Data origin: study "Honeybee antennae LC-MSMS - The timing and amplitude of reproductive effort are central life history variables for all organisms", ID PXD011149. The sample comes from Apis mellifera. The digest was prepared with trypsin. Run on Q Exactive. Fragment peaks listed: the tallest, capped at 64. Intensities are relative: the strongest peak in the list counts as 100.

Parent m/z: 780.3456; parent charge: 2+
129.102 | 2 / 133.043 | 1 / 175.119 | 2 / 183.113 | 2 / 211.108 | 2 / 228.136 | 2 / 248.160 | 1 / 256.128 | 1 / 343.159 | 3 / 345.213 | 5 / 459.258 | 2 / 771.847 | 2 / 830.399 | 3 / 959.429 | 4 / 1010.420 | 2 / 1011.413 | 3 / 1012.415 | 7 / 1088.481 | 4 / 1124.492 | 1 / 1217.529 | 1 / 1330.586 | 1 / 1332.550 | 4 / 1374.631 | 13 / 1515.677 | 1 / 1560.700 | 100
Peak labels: 345.213: y3, 959.429: y8, 1088.481: y9, 1332.550: y11, 830.399: y7, 343.159: b3, 228.136: b2, 211.108: b2-NH3, 129.102: y1-H2O, 459.258: y4, 248.160: y2, 1217.529: y10
Peptide candidates: {"LNDEEEEQNNPTK": "confident"}
PTMs: none; Elemental formula: C62H98N18O29; Mass error: +1.2 ppm; Intensity explained: 19%; From protein: Cytosolic purine 5'-nucleotidase isoform X1 (LOC551770, A0A7M7SRS6); Location: 575-587; Protein's organism: Apis mellifera; Measured neutral mass: 1558.677 Da